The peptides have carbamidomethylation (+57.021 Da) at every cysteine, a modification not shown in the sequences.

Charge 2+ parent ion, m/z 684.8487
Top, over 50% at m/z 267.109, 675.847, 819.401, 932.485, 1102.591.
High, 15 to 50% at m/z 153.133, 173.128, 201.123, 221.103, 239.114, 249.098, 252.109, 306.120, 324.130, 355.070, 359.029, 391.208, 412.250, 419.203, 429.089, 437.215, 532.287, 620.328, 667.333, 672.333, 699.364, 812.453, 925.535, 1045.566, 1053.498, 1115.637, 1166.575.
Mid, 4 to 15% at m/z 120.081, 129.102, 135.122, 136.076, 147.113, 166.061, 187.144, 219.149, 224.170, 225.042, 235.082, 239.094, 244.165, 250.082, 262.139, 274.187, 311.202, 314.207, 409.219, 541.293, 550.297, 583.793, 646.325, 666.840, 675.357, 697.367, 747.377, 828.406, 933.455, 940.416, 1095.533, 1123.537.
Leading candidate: EHGLIFMETSAK(+6.02) [99%]
Formula: C54[13C]6H95N15O19S | Mass error: -1.6 ppm | Share of listed intensity explained: 56% | Cleavages seen: 11 of 11 | Precursor neutral mass: 1367.683 Da | Order taken from the database: none
Peaks accounted for:
* 120.081 = Imm-F
* 135.122 = y(1)-18
* 153.133 = y(1)
* 224.170 = y(2)
* 239.114 = a(2)
* 249.098 = b(2)-18
* 267.109 = b(2)
* 306.120 = b(3)-18
* 311.202 = y(3)
* 324.130 = b(3)
* 409.219 = a(4)
* 412.250 = y(4)
* 419.203 = b(4)-18
* 437.215 = b(4)
* 532.287 = b(5)-18
* 541.293 = y(5)
* 550.297 = b(5)
* 620.328 = y(11)^2
* 672.333 = y(6)
* 675.847 = precursor-18^2
* 697.367 = b(6)
* 819.401 = y(7)
* 828.406 = b(7)
* 932.485 = y(8)
* 1045.566 = y(9)
* 1102.591 = y(10)

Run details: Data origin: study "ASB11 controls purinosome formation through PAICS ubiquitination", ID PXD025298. Sample: Homo sapiens. Experimental condition: material: kidney cells; treatment: proteasome inhibitor MG132; dose: 1 mM; time: 16 hours; medium: SILAC DMEM with 10% dialyzed fetal bovine serum; extract: K-ε-GG ubiquitin remnant peptide enrichment; method: SILAC (heavy Arg10/Lys6 vs light), Orbitrap Elite; silac mix: ASB11 overexpression (heavy) vs empty vector (light). Proteolysis was carried out with trypsin. The method of fragmentation was HCD.